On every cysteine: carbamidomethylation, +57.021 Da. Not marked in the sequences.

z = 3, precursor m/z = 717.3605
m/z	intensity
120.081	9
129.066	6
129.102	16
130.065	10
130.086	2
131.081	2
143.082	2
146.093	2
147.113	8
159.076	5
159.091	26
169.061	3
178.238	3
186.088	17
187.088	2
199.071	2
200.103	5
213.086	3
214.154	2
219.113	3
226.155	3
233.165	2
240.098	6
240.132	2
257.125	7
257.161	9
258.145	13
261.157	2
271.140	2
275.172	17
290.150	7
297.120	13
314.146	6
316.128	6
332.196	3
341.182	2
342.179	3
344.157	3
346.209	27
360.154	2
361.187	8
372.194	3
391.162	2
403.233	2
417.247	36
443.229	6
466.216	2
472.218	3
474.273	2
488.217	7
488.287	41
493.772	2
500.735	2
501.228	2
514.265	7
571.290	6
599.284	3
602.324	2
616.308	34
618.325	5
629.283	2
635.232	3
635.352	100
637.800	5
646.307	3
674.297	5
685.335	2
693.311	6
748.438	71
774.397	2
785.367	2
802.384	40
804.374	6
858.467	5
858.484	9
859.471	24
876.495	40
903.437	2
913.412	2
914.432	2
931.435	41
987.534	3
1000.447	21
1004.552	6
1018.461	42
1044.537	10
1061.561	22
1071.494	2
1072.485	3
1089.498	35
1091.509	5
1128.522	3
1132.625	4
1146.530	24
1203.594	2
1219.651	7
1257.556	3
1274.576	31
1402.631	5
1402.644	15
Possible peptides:
1. KPDFQWESAGQQLFAAAQK - near certain
Calculated monoisotopic mass: 2149.0593 Da
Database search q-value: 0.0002
Protein: E3 SUMO-protein ligase RanBP2-like (LOC113492734, A0A7E5VD10)
Residues: 2514-2532
Residues the ladder does not order: K1-P2, F4-Q5
Labelled peaks:
mz,ion
120.081,imm. F
129.066,AG internal
129.102,y1-H2O
130.086,y1-NH3
131.081,SA-CO internal
143.082,AA internal
147.113,y1
159.076,SA internal
159.091,imm. W
186.088,GQ internal
200.103,AQ internal
213.086,PD internal
219.113,FA internal
226.155,b2
257.125,QQ internal
257.161,y2-H2O
258.145,y2-NH3
271.140,AAQ internal
275.172,y2
290.150,FAA internal
314.146,GQQ internal
316.128,WE internal
332.196,LFA internal
341.182,b3
342.179,AAAQ internal
344.157,SAGQ internal
346.209,y3
360.154,PDF internal
361.187,FAAA internal
391.162,DFQ internal
403.233,LFAA internal
417.247,y4
466.216,b7^2
488.217,PDFQ internal
488.287,y5
500.735,b8-H2O^2
501.228,b8-NH3^2
599.284,b5-NH3
616.308,b5
618.325,y6-NH3
629.283,b11-NH3^2
635.352,y6
637.800,b11^2
674.297,PDFQW internal
693.311,b12-NH3^2
748.438,y7
774.397,a6
785.367,b6-NH3
802.384,b6
859.471,y8-NH3
876.495,y8
903.437,a7
913.412,b7-H2O
931.435,b7
987.534,y9-NH3
1000.447,b8-H2O
1004.552,y9
1018.461,b8
1044.537,y10-NH3
1061.561,y10
1071.494,b9-H2O
1072.485,b9-NH3
1089.498,b9
1128.522,b10-H2O
1132.625,y11
1146.530,b10
1219.651,y12
1257.556,b11-NH3
1274.576,b11
1402.644,b12

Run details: The study's record names Spodoptera frugiperda and Trichoplusia ni. Conditions of this sample: strain: High Five; material: cells; extract: tryptic peptides, high pH reversed-phase prefractionated; method: MaxQuant Andromeda peak list, HCD FTMS. The protease here was trypsin. Processing: isotope clusters collapsed and converted to charge 1; other peaks left as measured.